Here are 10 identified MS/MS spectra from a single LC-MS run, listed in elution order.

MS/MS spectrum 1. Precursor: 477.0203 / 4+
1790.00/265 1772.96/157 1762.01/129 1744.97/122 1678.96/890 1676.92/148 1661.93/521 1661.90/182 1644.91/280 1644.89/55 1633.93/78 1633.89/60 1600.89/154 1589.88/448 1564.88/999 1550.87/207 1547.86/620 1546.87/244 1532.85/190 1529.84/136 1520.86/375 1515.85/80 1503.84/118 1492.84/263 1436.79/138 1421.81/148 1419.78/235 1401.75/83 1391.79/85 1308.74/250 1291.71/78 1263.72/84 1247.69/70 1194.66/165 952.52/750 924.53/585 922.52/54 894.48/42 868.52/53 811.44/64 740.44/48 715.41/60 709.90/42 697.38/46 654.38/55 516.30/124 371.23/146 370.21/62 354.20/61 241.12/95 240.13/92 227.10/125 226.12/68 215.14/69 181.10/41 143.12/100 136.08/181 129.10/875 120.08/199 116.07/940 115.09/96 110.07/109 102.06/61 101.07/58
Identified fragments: 116.07 = y1+ +P, 371.23 = b3+ +KEL, 868.52 = b8+, 516.30 = b9++ +Y, 1564.88 = b13+, 1661.93 = b14+ +P, 1790.00 = b15+ +Q, 226.12 = y2-H2O+, 227.10 = y2-NH3+, 1419.78 = y12-H2O+, 240.13 = b2-H2O+, 241.12 = b2-NH3+, 354.20 = b3-NH3+, 1546.87 = b13-H2O+, 1547.86 = b13-NH3+, 1644.91 = b14-NH3+, 1772.96 = b15-NH3+, 1633.93 = a14+, 370.21 = internal PSGK, 101.07 = immonium Q, 102.06 = immonium E, 136.08 = immonium Y
Proposed sequence: KELPSGKKYLRYTPQP, probability 0.90

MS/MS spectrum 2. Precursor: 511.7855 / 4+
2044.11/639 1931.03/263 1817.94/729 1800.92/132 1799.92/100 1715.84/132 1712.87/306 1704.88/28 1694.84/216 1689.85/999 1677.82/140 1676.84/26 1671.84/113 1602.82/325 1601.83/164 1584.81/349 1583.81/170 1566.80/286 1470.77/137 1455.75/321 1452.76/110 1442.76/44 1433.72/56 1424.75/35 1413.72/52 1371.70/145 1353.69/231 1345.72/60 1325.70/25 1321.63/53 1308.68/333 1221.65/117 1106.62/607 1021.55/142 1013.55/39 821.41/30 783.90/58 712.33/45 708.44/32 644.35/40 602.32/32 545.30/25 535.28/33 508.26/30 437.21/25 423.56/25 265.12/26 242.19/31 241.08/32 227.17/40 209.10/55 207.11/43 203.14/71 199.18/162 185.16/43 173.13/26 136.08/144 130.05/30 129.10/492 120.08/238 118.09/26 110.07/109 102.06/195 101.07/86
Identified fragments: 1106.62 = y10+, 1221.65 = y11+ +D, 1308.68 = y12+ +S, 1455.75 = y13+ +F, 1602.82 = y14+ +F, 1689.85 = y15+ +S, 1817.94 = y16+ +K, 1931.03 = y17+ +L, 644.35 = y17+++, 227.17 = b2+ +LL, 1584.81 = y14-H2O+, 1671.84 = y15-H2O+, 1799.92 = y16-H2O+, 1800.92 = y16-NH3+, 199.18 = a2+, 2044.11 = prec+, 242.19 = internal LK, 120.08 = immonium F
Proposed sequence: LLKSFFSDKRTTTTRVGS, probability 0.90

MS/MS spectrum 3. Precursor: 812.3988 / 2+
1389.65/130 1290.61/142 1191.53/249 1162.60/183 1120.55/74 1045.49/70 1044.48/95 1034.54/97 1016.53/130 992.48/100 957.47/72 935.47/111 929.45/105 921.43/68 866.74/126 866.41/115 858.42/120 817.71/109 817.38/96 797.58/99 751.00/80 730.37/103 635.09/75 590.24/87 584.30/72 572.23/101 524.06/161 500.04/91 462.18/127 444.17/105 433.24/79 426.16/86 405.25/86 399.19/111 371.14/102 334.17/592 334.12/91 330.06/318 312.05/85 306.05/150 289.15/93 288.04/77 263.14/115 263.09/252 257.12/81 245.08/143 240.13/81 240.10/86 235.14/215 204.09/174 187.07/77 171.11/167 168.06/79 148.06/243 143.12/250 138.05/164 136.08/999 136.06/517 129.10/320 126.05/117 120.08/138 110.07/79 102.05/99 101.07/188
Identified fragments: 148.06 = y1+ +E, 263.09 = y2+ +D, 334.12 = y3+ +A, 462.18 = y4+ +Q, 590.24 = y5+ +Q, 1191.53 = y11+, 1290.61 = y12+ +V, 171.11 = b2+ +GI, 334.17 = b3+ +Y, 433.24 = b4+ +V, 935.47 = b9+, 1034.54 = b10+ +V, 1162.60 = b11+ +Q, 245.08 = y2-H2O+, 444.17 = y4-H2O+, 572.23 = y5-H2O+, 957.47 = y9-H2O+, 1016.53 = b10-H2O+, 143.12 = a2+, 405.25 = a4+, 187.07 = internal AD, 235.14 = internal YV-CO, 257.12 = internal QQ, 263.14 = internal YV, 101.07 = immonium Q, 102.05 = immonium E, 136.08 = immonium Y
Proposed sequence: GIYVSEKGTVQQADE, probability 0.99

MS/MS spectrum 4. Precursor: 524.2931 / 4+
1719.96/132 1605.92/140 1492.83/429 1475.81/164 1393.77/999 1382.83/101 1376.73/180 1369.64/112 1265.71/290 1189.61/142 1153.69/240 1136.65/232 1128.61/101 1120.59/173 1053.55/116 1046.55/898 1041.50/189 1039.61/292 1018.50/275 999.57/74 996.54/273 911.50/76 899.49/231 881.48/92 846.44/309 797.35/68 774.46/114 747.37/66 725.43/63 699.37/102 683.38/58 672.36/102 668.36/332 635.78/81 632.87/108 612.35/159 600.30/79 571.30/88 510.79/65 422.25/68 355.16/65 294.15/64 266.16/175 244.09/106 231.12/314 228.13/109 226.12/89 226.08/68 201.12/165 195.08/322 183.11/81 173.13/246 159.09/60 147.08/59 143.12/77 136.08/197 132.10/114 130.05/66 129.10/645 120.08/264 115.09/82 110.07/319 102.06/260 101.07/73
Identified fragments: 132.10 = y1+ +L, 266.16 = b2+ +KH, 1039.61 = b9+, 1136.65 = b10+ +P, 632.87 = b11++ +Q, 1393.77 = b12+ +E, 1492.83 = b13+ +V, 1605.92 = b14+ +L, 1719.96 = b15+ +N, 228.13 = y2-H2O+, 683.38 = y6-H2O+, 1376.73 = b12-NH3+, 1475.81 = b13-NH3+, 355.16 = internal PQE, 102.06 = immonium E, 110.07 = immonium H
Proposed sequence: KHPIKHQGLPQEVLNENL, probability 0.99

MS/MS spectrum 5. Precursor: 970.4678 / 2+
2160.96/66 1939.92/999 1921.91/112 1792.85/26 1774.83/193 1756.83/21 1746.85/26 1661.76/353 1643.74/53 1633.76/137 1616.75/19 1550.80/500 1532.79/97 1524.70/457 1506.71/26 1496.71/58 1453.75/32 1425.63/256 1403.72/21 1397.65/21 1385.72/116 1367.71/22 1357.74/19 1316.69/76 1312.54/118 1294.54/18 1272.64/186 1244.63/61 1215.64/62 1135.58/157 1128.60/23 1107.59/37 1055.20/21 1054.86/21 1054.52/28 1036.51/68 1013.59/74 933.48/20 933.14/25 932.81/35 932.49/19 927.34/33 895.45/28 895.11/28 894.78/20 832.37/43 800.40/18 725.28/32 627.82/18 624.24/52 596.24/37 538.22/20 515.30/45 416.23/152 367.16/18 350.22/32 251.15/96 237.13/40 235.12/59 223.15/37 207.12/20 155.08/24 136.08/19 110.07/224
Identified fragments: 416.23 = y3+ +HLF, 515.30 = y4+ +V, 1013.59 = y9+, 1128.60 = y10+ +D, 1215.64 = y11+ +S, 1316.69 = y12+ +T, 1453.75 = y13+ +H, 1550.80 = y14+ +P, 624.24 = b5+, 725.28 = b6+ +T, 927.34 = b8+ +SD, 1312.54 = b12+, 1425.63 = b13+ +I, 1524.70 = b14+ +V, 1661.76 = b15+ +H, 1774.83 = b16+ +L, 1532.79 = y14-H2O+, 1294.54 = b12-H2O+, 1643.74 = b15-H2O+, 1756.83 = b16-H2O+, 596.24 = a5+, 1496.71 = a14+, 1633.76 = a15+, 1746.85 = a16+, 1939.92 = prec+, 207.12 = internal PH-CO, 223.15 = internal HL-CO, 235.12 = internal PH, 237.13 = internal VH, 251.15 = internal HL, 350.22 = internal IVH, 538.22 = internal PHTSD, 110.07 = immonium H, 136.08 = immonium Y
Proposed sequence: (-17.03)-QYDPHTSDGRTAIVHLF, probability 0.99

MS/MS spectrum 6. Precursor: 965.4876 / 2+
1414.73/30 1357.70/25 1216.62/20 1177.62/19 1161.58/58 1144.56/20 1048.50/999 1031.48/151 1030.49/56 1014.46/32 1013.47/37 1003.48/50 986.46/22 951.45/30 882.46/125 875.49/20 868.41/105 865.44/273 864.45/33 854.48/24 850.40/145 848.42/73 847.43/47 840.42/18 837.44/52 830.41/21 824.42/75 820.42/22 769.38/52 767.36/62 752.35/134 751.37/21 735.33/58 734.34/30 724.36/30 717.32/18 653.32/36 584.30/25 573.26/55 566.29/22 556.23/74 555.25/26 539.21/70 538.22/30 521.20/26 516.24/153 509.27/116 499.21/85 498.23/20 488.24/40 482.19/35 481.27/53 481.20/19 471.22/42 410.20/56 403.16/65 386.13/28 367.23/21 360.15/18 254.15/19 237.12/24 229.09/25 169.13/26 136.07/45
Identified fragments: 951.45 = y9+, 1048.50 = y10+ +P, 1161.58 = y11+ +L, 1357.70 = y13+ +PV, 1414.73 = y14+ +G, 403.16 = b4+, 516.24 = b5+ +L, 573.26 = b6+ +G, 769.38 = b8+ +PV, 882.46 = b9+ +L, 1177.62 = b12+ +PPT, 1030.49 = y10-H2O+, 1031.48 = y10-NH3+, 1144.56 = y11-NH3+, 386.13 = b4-NH3+, 498.23 = b5-H2O+, 499.21 = b5-NH3+, 555.25 = b6-H2O+, 556.23 = b6-NH3+, 751.37 = b8-H2O+, 752.35 = b8-NH3+, 864.45 = b9-H2O+, 865.44 = b9-NH3+, 488.24 = a5+, 854.48 = a9+, 229.09 = internal NN, 254.15 = internal GPV, 360.15 = internal GSNT, 367.23 = internal LGPV, 410.20 = internal PPTN, 509.27 = internal PPTNV, 566.29 = internal PPTNVG, 136.07 = immonium Y
Proposed sequence: SSNNLGPVLPPTNVGSNTY-(-0.98), probability 0.90

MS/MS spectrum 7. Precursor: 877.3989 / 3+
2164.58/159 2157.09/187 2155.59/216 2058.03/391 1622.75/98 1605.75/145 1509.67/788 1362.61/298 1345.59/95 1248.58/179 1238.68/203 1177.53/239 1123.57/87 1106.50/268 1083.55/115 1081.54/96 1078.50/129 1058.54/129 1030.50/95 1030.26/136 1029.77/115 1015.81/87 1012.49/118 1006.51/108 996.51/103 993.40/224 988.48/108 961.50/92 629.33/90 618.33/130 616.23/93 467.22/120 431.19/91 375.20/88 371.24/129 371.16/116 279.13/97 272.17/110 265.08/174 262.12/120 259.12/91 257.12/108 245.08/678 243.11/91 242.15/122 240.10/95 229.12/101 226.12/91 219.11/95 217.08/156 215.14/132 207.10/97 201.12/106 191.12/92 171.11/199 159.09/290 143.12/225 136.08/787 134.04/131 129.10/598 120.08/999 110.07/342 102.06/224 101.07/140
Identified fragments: 134.04 = y1+ +D, 219.11 = b2+ +FA, 993.40 = b8+, 1106.50 = b9+ +L, 1177.53 = b10+ +A, 1248.58 = b11+ +A, 1362.61 = b12+ +N, 1509.67 = b13+ +F, 1622.75 = b14+ +L, 996.51 = b17++ +LQQ, 245.08 = y2-H2O+, 431.19 = b7-H2O++, 1345.59 = b12-NH3+, 1605.75 = b14-NH3+, 191.12 = a2+, 1078.50 = a9+, 257.12 = internal AAN, 375.20 = internal NFL, 102.06 = immonium E, 120.08 = immonium F
Proposed sequence: FAC(+57.02)EKNENLAANFLLQQNFDED, probability 0.90

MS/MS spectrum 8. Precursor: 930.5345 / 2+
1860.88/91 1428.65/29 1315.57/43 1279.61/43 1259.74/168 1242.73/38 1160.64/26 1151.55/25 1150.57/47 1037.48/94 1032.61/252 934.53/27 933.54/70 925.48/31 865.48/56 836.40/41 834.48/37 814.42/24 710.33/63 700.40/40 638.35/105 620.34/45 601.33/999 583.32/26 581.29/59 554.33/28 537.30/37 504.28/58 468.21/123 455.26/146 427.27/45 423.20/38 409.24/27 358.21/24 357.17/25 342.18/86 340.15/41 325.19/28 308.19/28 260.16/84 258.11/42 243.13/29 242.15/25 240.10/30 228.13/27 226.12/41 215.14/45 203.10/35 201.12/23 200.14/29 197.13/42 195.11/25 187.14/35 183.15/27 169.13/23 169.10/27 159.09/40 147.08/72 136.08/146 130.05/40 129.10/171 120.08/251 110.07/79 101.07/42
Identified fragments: 147.08 = y1+ +Q, 260.16 = y2+ +L, 504.28 = y4+ +PF, 601.33 = y5+ +P, 700.40 = y6+ +V, 228.13 = b2+ +NI, 325.19 = b3+ +P, 865.48 = b8+, 1259.74 = b12+, 130.05 = y1-NH3+, 242.15 = y2-H2O+, 243.13 = y2-NH3+, 200.14 = a2+, 169.13 = internal PV-CO, 187.14 = internal LT-CO, 195.11 = internal PP, 197.13 = internal PV, 215.14 = internal LT, 308.19 = internal IPP, 342.18 = internal PPF, 358.21 = internal PFL, 409.24 = internal PPLT, 455.26 = internal PPFL, 537.30 = internal PPLTQ, 638.35 = internal PPLTQT, 101.07 = immonium Q, 120.08 = immonium F
Proposed sequence: NIPPLTQTPVVVPPFLQ, probability 0.99

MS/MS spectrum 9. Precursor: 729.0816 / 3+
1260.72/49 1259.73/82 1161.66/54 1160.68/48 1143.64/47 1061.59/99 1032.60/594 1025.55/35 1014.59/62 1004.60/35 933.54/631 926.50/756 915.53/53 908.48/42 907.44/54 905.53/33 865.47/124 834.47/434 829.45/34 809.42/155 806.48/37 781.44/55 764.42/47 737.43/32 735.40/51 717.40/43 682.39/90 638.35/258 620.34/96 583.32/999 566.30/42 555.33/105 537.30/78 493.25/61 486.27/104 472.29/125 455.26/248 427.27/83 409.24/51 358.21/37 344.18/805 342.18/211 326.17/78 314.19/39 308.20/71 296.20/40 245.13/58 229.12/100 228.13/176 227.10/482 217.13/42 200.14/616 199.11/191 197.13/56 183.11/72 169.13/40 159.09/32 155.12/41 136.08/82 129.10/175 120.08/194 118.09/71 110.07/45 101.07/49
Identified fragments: 118.09 = y1+ +V, 344.18 = y3+ +PE, 829.45 = y7+, 926.50 = y8+ +P, 1025.55 = y9+ +V, 228.13 = b2+ +NI, 764.42 = b7+, 865.47 = b8+ +T, 1061.59 = b10+ +PV, 1160.68 = b11+ +V, 1259.73 = b12+ +V, 229.12 = y2-H2O+, 326.17 = y3-H2O+, 908.48 = y8-H2O+, 1143.64 = b11-NH3+, 200.14 = a2+, 296.20 = internal PVV, 308.20 = internal IPP, 342.18 = internal PPF, 358.21 = internal PFL, 409.24 = internal PPLT, 455.26 = internal PPFL, 486.27 = internal PFLQ, 537.30 = internal PPLTQ, 583.32 = internal PPFLQ, 638.35 = internal PPLTQT, 101.07 = immonium Q, 120.08 = immonium F
Proposed sequence: NIPPLTQTPVVVPPFLQPEV, probability 0.90

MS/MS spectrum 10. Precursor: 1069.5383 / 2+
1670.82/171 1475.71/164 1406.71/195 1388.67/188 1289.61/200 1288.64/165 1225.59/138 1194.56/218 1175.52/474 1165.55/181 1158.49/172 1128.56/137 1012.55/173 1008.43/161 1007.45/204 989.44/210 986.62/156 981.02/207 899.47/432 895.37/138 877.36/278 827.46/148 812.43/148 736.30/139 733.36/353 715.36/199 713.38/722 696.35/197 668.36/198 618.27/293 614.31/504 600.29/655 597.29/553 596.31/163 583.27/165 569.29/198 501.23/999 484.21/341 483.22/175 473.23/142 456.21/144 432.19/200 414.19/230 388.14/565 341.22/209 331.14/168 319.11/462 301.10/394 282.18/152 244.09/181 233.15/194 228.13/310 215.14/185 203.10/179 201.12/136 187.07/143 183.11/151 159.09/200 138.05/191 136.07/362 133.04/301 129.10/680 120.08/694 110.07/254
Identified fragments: 233.15 = y2+ +LT, 319.11 = b3+ +GTC(+57.02), 432.19 = b4+ +L, 1007.45 = b9+, 215.14 = y2-H2O+, 715.36 = y7-H2O+, 301.10 = b3-H2O+, 618.27 = b6-H2O+, 989.44 = b9-H2O+, 331.14 = internal C(+57.02)LG, 341.22 = internal NLL, 388.14 = internal SGEN, 120.08 = immonium F, 133.04 = immonium C(cam)
Proposed sequence: GTC(+57.02)LGFEELSVLVSGENLLT, probability 0.90

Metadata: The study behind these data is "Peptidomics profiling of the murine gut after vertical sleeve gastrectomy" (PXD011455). The sample is from Mus musculus. The study asks whether raised plasma GLP-1 and PYY after bariatric surgery come from changes in gut hormone production. Peptides were profiled in stomach, intestinal regions and pancreas of mice after vertical sleeve gastrectomy or sham surgery. Conditions of this sample: extract: 80% acetonitrile supernatant, HLB solid phase extraction, reduced and alkylated peptides. Was there a digestion step? No, the peptides were measured without protease treatment. What were the spectra measured on? Q Exactive.